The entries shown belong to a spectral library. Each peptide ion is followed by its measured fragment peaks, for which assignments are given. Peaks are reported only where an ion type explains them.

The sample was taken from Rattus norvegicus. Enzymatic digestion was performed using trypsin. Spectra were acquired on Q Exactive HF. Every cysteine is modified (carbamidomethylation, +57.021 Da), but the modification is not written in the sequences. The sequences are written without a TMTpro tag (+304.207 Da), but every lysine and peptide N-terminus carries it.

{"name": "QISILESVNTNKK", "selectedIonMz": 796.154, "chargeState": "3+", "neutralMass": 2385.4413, "ions": [[305.214,534,"cleaved tag"],[433.273,928,"b1"],[451.320,749,"y1"],[546.357,638,"b2"],[615.378,170,"b3-H2O"],[633.389,665,"b3"],[718.479,162,"a4"],[728.461,278,"b4-H2O"],[746.473,1000,"b4"],[859.557,679,"b5"],[883.621,200,"y2"],[988.601,611,"b6"],[997.664,387,"y3"],[1057.626,249,"b7-H2O"],[1075.632,277,"b7"],[1098.712,219,"y4"],[1156.690,302,"b8-H2O"],[1212.755,955,"y5"],[1311.823,297,"y6"],[1398.859,605,"y7"],[1527.897,408,"y8"],[1640.984,527,"y9"],[1754.064,170,"y10"],[1841.099,557,"y11"],[1936.139,380,"b12"]]}
P(correct): 0.99

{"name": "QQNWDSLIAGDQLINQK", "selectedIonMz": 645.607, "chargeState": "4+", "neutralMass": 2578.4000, "ions": [[159.092,455,"imm(W)"],[173.128,42,"internal SL-CO"],[201.123,37,"internal SL"],[242.150,41,"internal QL"],[243.109,43,"internal QN"],[244.093,166,"internal DQ"],[301.113,200,"internal GDQ"],[305.215,112,"cleaved tag"],[357.177,80,"internal DQL"],[372.152,132,"internal AGDQ"],[414.198,82,"internal GDQL"],[433.273,376,"b1"],[451.320,574,"y1"],[561.332,291,"b2"],[561.368,67,"y2-H2O"],[562.355,97,"y2-NH3"],[579.379,309,"y2"],[647.379,57,"a3"],[658.347,43,"b3-NH3"],[675.377,990,"b3"],[693.422,1000,"y3"],[789.479,107,"y4-NH3"],[806.505,399,"y4"],[833.459,133,"a4"],[844.426,54,"b4-NH3"],[861.454,332,"b4"],[919.589,101,"y5"],[959.454,176,"b5-NH3"],[976.480,249,"b5"],[1045.501,462,"b6-H2O"],[1046.489,136,"b6-NH3"],[1063.513,524,"b6"],[1148.601,47,"a7"],[1158.581,235,"b7-H2O"],[1176.597,292,"b7"],[1219.697,37,"y8"],[1289.681,69,"b8"]]}
P(correct): 0.99